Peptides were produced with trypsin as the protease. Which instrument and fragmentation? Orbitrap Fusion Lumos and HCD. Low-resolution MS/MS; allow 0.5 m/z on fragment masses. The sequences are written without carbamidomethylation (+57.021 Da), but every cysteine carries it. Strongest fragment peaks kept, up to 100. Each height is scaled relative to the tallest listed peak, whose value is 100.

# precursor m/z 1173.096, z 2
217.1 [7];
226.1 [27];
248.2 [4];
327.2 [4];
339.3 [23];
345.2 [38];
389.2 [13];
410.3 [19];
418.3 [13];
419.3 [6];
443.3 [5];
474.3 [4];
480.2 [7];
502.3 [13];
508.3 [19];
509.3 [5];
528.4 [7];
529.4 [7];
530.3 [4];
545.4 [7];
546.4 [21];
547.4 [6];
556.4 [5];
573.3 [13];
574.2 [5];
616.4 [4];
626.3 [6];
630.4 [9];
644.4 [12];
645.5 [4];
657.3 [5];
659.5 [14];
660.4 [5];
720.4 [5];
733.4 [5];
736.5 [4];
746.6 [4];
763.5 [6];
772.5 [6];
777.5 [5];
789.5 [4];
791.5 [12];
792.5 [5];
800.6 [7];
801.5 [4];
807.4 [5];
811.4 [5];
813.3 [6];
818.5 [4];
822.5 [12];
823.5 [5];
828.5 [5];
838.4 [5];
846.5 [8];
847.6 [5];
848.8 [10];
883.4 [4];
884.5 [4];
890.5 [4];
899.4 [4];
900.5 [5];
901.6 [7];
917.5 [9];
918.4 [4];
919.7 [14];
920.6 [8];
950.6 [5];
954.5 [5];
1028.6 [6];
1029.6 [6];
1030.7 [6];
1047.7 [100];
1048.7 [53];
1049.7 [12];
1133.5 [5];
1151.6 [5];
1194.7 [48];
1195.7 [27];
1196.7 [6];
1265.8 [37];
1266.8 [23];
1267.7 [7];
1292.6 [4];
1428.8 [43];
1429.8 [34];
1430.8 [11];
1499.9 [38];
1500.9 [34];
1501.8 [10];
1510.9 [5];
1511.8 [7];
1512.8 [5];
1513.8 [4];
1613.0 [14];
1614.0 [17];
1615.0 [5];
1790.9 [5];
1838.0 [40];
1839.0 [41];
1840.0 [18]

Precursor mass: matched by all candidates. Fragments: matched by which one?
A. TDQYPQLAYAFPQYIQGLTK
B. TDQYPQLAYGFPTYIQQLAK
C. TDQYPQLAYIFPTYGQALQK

(A)
b and y ions with a match: 21 for A, 12 for B and 14 for C.

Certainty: 0.99
Identified fragments: {"y2": 248.2, "y4": 418.3, "y5": 546.4, "y6": 659.5, "y7": 822.5, "y8": 950.6, "y9": 1047.7, "y10": 1194.7, "y11": 1265.8, "y12": 1428.8, "y13": 1499.9, "y14": 1613.0, "y16": 1838.0, "y16++": 919.7, "b2": 217.1, "b3": 345.2, "b4": 508.3, "b6": 733.4, "b7": 846.5, "b8": 917.5, "b10": 1151.6, "y5-H2O": 528.4, "y5-NH3": 529.4, "y9-H2O": 1029.6, "b3-H2O": 327.2, "b7-H2O": 828.5, "b8-H2O": 899.4, "b8-NH3": 900.5, "b10-H2O": 1133.5, "a4": 480.2, "a7": 818.5, "b4 13C": 509.3, "y5 13C": 547.4, "y6 13C": 660.4, "y7 13C": 823.5, "b7 13C": 847.6, "b8 13C": 918.4, "y9 13C": 1048.7, "y10 13C": 1195.7, "y11 13C": 1266.8, "y12 13C": 1429.8, "y13 13C": 1500.9, "y14 13C": 1614.0, "y16 13C": 1839.0}